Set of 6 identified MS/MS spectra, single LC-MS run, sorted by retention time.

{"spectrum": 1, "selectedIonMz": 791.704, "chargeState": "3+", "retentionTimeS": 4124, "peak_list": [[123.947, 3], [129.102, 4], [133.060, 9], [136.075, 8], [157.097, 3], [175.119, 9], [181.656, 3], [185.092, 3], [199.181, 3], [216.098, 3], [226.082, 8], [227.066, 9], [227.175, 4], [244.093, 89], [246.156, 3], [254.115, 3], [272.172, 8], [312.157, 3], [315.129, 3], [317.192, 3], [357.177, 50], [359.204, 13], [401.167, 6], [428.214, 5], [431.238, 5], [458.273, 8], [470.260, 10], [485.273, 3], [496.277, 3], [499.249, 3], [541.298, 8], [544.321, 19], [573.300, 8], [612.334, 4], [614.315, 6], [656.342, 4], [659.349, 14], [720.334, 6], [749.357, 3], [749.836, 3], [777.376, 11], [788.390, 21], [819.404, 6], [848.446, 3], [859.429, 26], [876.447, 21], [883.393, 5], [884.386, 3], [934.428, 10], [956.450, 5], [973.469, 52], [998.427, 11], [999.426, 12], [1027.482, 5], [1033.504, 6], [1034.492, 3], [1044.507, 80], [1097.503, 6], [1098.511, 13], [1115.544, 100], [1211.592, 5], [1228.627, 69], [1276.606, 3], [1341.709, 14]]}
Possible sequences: {"KAGEVEYVPSSEVDYM(ox)DVSPR": "confident"}
Annotation:
136.075 imm. Y
175.119 y(1)
185.092 b(4)-17^2+
272.172 y(2)
359.204 y(3)
458.273 y(4)
485.273 b(5)
573.300 y(5)
614.315 b(6)
656.342 y(6)-64
720.334 y(6)
777.376 b(7)
819.404 y(7)-64
848.446 a(8)
876.447 b(8)
883.393 y(7)
934.428 y(8)-64
998.427 y(8)
999.426 y(8) M+1
1097.503 y(9)
1276.606 b(12)

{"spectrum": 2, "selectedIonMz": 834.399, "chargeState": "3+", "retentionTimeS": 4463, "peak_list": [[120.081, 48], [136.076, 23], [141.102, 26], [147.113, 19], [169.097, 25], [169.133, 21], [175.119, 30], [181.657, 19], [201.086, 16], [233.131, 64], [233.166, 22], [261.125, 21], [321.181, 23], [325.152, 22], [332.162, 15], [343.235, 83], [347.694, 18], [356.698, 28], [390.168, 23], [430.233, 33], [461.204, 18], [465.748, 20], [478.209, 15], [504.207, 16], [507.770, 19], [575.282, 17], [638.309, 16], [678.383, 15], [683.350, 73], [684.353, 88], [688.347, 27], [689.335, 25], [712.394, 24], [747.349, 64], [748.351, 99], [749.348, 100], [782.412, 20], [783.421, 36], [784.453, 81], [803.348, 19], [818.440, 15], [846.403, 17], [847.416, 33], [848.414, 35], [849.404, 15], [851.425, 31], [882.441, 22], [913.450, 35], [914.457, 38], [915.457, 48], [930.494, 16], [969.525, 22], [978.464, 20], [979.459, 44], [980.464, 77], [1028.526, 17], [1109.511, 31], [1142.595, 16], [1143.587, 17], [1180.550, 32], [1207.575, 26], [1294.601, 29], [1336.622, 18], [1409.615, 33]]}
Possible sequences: {"RLFHSAFATEDQSEGM(ox)AAFIEK": "probable"}
Annotation:
120.081 imm. F
147.113 y(1)
321.181 b(5)^2+
347.694 b(6)-18^2+
356.698 b(6)^2+
430.233 b(7)^2+
465.748 b(8)^2+
507.770 b(9)-17^2+
638.309 b(11)^2+
678.383 y(6)
712.394 b(6)
818.440 y(8)-64
882.441 y(8)
930.494 b(8)
Looks chimeric with: M(ox)IDNAEEYLDEGVR (2+), giving y(1) 175.119, b(2) 261.125, y(5) 575.282, y(7) 851.425, y(8) 980.464, y(9) 1109.511, y(10) 1180.550, y(11) 1294.601, y(12) 1409.615

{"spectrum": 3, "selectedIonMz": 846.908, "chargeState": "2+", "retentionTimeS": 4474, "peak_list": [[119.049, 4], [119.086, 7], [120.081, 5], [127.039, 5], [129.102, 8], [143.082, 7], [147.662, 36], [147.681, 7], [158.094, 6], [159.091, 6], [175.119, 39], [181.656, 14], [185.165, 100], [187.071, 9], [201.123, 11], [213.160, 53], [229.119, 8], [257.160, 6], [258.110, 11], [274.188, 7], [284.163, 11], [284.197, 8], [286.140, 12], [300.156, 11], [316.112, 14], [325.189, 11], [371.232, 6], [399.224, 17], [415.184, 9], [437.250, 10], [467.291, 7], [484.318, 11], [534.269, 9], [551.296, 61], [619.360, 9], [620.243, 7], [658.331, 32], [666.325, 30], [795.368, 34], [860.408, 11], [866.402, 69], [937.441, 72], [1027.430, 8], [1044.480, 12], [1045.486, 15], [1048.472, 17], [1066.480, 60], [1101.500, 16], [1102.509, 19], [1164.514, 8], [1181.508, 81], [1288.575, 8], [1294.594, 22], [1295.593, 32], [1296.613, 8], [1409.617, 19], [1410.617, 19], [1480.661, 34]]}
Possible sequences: {"LVADLDEAAEDNYVR": "confident"}
Annotation:
158.094 y(1)-17
175.119 y(1)
185.165 a(2)
187.071 AD internal
201.123 DL-28 internal
213.160 b(2)
229.119 DL internal
257.160 y(2)-17
274.188 y(2)
284.197 b(3)
286.140 VAD internal
300.156 ADL internal
316.112 DEA internal
371.232 a(4)
399.224 b(4)
415.184 ADLD internal
437.250 y(3)
534.269 y(4)-17
551.296 y(4)
666.325 y(5)
795.368 y(6)
866.402 y(7)
937.441 y(8)
1048.472 y(9)-18
1066.480 y(9)
1181.508 y(10)
1294.594 y(11)
1295.593 y(11) M+1
1409.617 y(12)
1410.617 y(12) M+1
1480.661 y(13)
Looks chimeric with: AADM(ox)WGPSSDPAWER (2+), giving b(2) 143.082, b(3) 258.110, y(5) 658.331, y(9) 1044.480, y(10) 1101.500

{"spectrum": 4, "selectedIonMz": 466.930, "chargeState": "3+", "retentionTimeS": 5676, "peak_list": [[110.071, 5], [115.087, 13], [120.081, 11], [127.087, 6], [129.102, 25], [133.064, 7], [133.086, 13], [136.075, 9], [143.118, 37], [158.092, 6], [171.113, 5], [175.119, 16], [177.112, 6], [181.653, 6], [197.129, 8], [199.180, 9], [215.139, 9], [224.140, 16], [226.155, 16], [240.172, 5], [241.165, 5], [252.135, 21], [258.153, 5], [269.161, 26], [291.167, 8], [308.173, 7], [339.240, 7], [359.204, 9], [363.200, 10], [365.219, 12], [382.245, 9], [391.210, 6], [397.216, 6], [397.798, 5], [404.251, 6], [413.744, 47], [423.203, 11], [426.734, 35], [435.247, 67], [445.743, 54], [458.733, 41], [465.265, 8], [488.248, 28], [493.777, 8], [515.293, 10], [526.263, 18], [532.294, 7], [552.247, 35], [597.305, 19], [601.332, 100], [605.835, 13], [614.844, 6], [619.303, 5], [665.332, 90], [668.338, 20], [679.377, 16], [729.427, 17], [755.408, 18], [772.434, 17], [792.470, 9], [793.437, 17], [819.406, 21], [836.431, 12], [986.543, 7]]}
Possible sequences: {"GIEIGHIFQLGSK": "probable"}
Annotation:
110.071 imm. H
120.081 imm. F
129.102 y(1)-18
143.118 a(2)
171.113 b(2)
291.167 y(3)
404.251 y(4)
465.265 y(8)^2+
493.777 y(9)^2+
605.835 y(11)-18^2+
614.844 y(11)^2+
679.377 y(6)
792.470 y(7)
986.543 y(9)

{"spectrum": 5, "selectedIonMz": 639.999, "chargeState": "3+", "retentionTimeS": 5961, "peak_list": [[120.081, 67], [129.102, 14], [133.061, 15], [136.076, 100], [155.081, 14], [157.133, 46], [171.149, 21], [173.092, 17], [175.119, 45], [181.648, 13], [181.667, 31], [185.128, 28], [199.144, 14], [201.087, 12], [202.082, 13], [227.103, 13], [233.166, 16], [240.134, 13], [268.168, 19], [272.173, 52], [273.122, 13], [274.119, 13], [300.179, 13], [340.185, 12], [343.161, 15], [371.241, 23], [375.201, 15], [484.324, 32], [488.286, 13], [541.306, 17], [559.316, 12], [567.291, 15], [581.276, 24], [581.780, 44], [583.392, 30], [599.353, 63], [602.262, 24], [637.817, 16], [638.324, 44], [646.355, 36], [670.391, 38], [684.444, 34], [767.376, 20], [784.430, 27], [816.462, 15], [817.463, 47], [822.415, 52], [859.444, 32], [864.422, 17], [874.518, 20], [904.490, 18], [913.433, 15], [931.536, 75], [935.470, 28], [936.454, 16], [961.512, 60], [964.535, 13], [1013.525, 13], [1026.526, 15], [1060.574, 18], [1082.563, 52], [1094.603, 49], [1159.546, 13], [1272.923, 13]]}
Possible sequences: {"NSAGFAAPAAVGSFAPVLDR": "probable"}
Annotation:
120.081 imm. F
175.119 y(1)
202.082 b(2)
240.134 AAP internal
268.168 APV internal
273.122 b(3)
300.179 y(5)^2+
599.353 y(5)
602.262 b(7)-17
670.391 y(6)
817.463 y(7)
904.490 y(8)
961.512 y(9)
1060.574 y(10)
Looks chimeric with: AESIQHTWFGLSALAER (3+), giving b(2) 201.087, y(3) 375.201, y(4) 488.286, y(6) 646.355, y(8) 816.462

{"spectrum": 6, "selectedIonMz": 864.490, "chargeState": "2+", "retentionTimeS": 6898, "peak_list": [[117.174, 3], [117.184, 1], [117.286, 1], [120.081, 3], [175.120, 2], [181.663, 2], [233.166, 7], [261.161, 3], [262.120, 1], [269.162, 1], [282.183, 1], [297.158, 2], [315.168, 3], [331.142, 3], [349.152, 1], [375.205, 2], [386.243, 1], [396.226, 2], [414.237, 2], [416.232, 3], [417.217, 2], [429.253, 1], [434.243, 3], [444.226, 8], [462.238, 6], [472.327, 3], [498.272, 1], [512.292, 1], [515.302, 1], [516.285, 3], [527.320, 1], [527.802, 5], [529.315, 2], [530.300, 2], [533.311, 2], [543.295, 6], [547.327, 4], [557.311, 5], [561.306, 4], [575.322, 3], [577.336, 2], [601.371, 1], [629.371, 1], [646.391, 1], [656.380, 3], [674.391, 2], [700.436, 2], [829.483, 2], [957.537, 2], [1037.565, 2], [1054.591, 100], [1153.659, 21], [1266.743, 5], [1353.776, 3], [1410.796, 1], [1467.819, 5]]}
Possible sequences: {"IFGGSIVPQEVEALLR": "confident"}
Annotation:
120.081 imm. F
175.120 y(1)
233.166 a(2)
261.161 b(2)
262.120 FGG internal
315.168 GGSI internal
349.152 FGGS internal
375.205 b(4)
434.243 a(5)
444.226 b(5)-18
462.238 b(5)
472.327 y(4)
527.802 y(9)^2+
547.327 a(6)
557.311 b(6)-18
575.322 b(6)
577.336 y(10)^2+
601.371 y(5)
646.391 a(7)
656.380 b(7)-18
674.391 b(7)
700.436 y(6)
829.483 y(7)
957.537 y(8)
1037.565 y(9)-17
1054.591 y(9)
1153.659 y(10)
1266.743 y(11)
1353.776 y(12)
1410.796 y(13)
1467.819 y(14)

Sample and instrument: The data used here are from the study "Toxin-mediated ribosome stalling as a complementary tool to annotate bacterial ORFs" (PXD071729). The sample under study is from Mycobacterium tuberculosis H37Rv. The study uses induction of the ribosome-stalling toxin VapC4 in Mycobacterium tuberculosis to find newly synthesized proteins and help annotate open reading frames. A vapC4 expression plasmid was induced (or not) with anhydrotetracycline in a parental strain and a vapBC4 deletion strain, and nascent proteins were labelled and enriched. Enzymatic digestion was performed using trypsin. What were the spectra measured on? Orbitrap Eclipse.